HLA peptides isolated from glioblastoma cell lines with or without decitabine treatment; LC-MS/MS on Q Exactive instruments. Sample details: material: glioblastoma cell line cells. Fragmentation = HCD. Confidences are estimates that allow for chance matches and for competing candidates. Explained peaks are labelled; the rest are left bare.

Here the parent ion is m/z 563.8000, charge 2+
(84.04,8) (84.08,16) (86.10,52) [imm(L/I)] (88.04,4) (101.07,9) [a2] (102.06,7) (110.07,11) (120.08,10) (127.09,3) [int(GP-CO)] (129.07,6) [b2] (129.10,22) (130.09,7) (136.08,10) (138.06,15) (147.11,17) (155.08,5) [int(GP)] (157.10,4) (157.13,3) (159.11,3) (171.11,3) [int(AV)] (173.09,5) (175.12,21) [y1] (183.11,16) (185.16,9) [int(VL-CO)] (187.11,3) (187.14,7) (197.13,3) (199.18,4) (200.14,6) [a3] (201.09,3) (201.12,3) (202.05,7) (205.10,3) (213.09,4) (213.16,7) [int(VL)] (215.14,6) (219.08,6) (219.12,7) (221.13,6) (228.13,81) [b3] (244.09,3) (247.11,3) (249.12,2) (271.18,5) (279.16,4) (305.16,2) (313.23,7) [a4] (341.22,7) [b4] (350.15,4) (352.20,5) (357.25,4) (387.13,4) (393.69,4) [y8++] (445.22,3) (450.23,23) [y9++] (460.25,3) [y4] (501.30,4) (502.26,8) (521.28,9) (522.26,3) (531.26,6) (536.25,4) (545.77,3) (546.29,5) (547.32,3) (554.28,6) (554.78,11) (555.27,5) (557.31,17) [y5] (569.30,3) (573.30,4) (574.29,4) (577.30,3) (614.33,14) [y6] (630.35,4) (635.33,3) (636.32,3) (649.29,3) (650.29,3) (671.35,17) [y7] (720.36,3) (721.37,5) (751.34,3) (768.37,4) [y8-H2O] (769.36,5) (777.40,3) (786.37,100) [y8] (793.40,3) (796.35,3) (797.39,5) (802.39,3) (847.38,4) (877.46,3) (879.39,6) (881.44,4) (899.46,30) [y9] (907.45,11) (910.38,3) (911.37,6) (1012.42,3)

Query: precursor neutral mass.
First m/z − 1.00728, then × 2: 1125.585 Da.

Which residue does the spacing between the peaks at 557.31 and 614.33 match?
The interval measures 57.02 and matches glycine (G), residue mass 57.02.

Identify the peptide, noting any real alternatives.
GAVLN[Deamidated]GGPPSTR
How sure: near certain

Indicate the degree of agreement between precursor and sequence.
A theoretical m/z of 563.7962 puts the error at +6.7 ppm.

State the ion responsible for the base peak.
m/z 786.37 is identified as y8, representing the last 8 residues (NGGPPSTR), charge 1+.

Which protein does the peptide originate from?
E3 ubiquitin-protein ligase RNF220 (RNF220, Q5VTB9), residues 433 to 444.